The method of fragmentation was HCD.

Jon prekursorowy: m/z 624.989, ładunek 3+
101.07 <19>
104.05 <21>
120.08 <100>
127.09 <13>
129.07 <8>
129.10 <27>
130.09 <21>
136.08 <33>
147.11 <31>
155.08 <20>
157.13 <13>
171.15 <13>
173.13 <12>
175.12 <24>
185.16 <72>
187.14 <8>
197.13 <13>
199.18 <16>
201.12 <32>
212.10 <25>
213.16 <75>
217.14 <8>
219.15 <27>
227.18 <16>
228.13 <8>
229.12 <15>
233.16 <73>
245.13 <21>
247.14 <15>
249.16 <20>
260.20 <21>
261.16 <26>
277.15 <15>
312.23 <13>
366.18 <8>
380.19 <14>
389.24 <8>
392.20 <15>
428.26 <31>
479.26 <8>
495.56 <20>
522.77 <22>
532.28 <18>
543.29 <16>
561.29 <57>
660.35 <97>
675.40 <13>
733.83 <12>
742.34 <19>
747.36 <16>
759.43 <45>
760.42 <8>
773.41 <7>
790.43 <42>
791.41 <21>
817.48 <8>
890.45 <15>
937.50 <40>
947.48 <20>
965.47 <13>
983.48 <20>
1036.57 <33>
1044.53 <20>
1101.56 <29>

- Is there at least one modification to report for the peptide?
  Negative.

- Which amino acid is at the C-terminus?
  Lysine, symbol K.

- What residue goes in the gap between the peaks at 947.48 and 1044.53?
  They sit 97.05 apart, and that matches proline (P) (residue mass 97.05).

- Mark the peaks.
  147.11 (y1 +K) | 260.20 (y2 +L) | 389.24 (y3 +E) | 561.29 (y5 +GD) | 660.35 (y6 +V) | 759.43 (y7 +V) | 890.45 (y8 +M) | 947.48 (y9 +G) | 1044.53 (y10 +P) | 522.77 (y10++) | 1101.56 (y11 +G) | 261.16 (b2 +FI) | 543.29 (b6) | 983.48 (b11) | 129.10 (y1-H2O) | 130.09 (y1-NH3) | 965.47 (b11-H2O) | 233.16 (a2) | 127.09 (internal GP-CO) | 155.08 (internal GP) | 212.10 (internal GGP) | 228.13 (internal IGG) | 101.07 (Q immonium) | 104.05 (M immonium) | 120.08 (F immonium)

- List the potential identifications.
  FIGGPATQGPGMVVGDELK
Probability: 0.99
Could also be: none found

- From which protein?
  Protein transport protein Sec23A (SEC23A, Q15436), residues 289 to 307.